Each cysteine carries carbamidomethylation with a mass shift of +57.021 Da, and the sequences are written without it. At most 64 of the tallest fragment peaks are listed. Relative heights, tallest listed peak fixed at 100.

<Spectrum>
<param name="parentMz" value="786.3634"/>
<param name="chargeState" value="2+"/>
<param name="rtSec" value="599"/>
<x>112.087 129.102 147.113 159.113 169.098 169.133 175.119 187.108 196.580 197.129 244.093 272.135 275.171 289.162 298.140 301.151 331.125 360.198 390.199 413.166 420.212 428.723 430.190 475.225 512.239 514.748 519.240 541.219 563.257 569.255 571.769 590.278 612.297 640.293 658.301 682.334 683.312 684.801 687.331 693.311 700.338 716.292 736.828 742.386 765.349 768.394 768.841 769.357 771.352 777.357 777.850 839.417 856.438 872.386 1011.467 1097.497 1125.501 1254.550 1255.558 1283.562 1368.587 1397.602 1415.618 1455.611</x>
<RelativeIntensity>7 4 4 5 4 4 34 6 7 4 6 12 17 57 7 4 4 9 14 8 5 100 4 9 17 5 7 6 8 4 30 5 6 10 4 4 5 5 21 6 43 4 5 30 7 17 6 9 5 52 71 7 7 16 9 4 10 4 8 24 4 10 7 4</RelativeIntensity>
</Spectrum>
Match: VSNENGDRPQGENR
Confidence: very high, 99%
PTMs: none | Monoisotopic mass: 1570.7084 Da | Mass error: +2.4 ppm | Matched intensity: 72% | Bonds covered: 10 of 13 | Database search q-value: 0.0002 | Organism: Caenorhabditis elegans | Precursor neutral mass: 1570.712 Da | Residues whose order the peaks leave open: G6-D7, P9-Q10, G11-E12
Fragment ions:
428.723: y7(2+)
777.850: precursor-17(2+)
289.162: y2
777.357: precursor-18(2+)
700.338: y6
175.119: y1
571.769: y10(2+)
1283.562: b12
872.386: b8
272.135: y2-17
1397.602: b13
1125.501: y10-17
1011.467: y9-17
475.225: y4
413.166: b4-17
1255.558: a12
563.257: y10-17(2+)
112.087: R-17 immonium
856.438: y7
839.417: y7-17
244.093: int(NE)
693.311: y12(2+)
187.108: b2
420.212: y7-17(2+)
684.801: y12-17(2+)
514.748: y9(2+)
736.828: y13(2+)
683.312: y6-17
159.113: a2
430.190: b4
1455.611: y13-17
569.255: b11-17(2+)
716.292: b7
1254.550: y11-17
301.151: b3
1097.497: b10
331.125: int(SNE)
1368.587: y12-17
169.098: b2-18

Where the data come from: Organisms in this study: Caenorhabditis elegans and Homo sapiens. Proteins were proteolysed with trypsin. Peptides were fragmented with HCD and the spectra were recorded on Q Exactive HF.